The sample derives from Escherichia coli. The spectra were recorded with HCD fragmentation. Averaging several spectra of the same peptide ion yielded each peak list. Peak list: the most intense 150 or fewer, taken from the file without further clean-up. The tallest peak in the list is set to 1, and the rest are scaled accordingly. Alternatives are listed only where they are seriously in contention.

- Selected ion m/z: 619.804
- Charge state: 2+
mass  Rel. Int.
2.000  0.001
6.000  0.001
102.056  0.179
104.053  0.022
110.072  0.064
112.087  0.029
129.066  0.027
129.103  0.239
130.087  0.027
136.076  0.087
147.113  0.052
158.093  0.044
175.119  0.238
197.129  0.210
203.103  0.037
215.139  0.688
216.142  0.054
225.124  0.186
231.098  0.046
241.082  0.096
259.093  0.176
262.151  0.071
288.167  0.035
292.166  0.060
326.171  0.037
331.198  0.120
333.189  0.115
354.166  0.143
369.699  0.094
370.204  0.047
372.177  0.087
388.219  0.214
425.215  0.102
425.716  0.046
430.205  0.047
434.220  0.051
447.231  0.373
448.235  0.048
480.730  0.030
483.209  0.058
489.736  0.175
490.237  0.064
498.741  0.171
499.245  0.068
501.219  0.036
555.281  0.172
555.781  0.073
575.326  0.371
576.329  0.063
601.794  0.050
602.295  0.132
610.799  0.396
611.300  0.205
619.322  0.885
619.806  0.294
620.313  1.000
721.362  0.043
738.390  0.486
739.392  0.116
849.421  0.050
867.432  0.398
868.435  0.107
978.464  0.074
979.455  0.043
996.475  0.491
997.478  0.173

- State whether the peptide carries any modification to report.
  The answer is no.

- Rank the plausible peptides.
  ELEEYKNASR
Certainty: 99%

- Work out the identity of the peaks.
  175.119  y1
262.151  y2
333.189  y3
447.231  y4
575.326  y5
288.167  y5^2+
738.390  y6
369.699  y6^2+
867.432  y7
434.220  y7^2+
996.475  y8
498.741  y8^2+
555.281  y9^2+
372.177  b3
501.219  b4
158.093  y1-NH3
430.205  y4-NH3
721.362  y6-NH3
849.421  y7-H2O
425.215  y7-H2O^2+
978.464  y8-H2O
979.455  y8-NH3
489.736  y8-H2O^2+
225.124  b2-H2O
354.166  b3-H2O
483.209  b4-H2O
102.056  a1
215.139  a2
610.799  precursor-H2O^2+
619.806  precursor^2+
231.098  int(EE-CO)
241.082  int(EE-H2O)
259.093  int(EE)
292.166  int(YK)
112.087  immonium R-NH3
136.076  immonium Y
216.142  a2 M+1
370.204  y6^2+ M+1
425.716  y7-H2O^2+ M+1
448.235  y4 M+1
490.237  y8-H2O^2+ M+1
499.245  y8^2+ M+1
555.781  y9^2+ M+1
576.329  y5 M+1
611.300  precursor-H2O^2+ M+1
739.392  y6 M+1
868.435  y7 M+1
997.478  y8 M+1